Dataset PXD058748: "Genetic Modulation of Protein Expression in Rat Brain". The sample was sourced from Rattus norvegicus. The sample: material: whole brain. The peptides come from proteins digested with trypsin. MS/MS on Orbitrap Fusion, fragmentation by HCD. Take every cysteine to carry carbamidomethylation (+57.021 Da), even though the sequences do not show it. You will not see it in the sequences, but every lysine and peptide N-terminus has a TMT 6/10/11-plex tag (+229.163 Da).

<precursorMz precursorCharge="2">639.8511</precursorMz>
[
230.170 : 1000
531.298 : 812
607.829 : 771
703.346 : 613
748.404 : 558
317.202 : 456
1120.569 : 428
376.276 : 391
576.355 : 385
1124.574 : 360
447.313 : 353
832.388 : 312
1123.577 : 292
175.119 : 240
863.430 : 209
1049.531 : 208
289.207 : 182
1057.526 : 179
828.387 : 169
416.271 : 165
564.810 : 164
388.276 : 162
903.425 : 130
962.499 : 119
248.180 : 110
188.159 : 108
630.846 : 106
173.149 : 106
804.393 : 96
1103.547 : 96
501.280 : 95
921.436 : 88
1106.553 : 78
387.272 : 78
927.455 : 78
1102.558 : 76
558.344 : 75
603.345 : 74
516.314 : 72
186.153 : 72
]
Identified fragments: y1 at 376.276 | y2 at 447.313 | y3 at 576.355 | y5 at 748.404 | y6 at 863.430 | y7 at 962.499 | b1 at 317.202 | b2 at 416.271 | b3 at 531.298 | b5 at 703.346 | b6 at 832.388 | b7 at 903.425 | y3-H2O at 558.344 | a1 at 289.207 | a2 at 388.276 | a6 at 804.393 | prec-H2O++ at 630.846 | whole tag at 230.170
Match: SVDGDEAK
Conf.: 0.99
Mods: only the fixed ones; Molecular formula: C48[13C]8H93N11[15N]2O20; Mass error: +0.6 ppm; Intensity explained: 61%; Backbone bonds with an ion: 6 of 7; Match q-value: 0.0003; Source protein: Synaptotagmin-6 (Syt6, Q62746); Residues: 217-224; Organism: Rattus norvegicus; Measured neutral mass: 1277.688 Da; Residues whose order the peaks leave open: G4-D5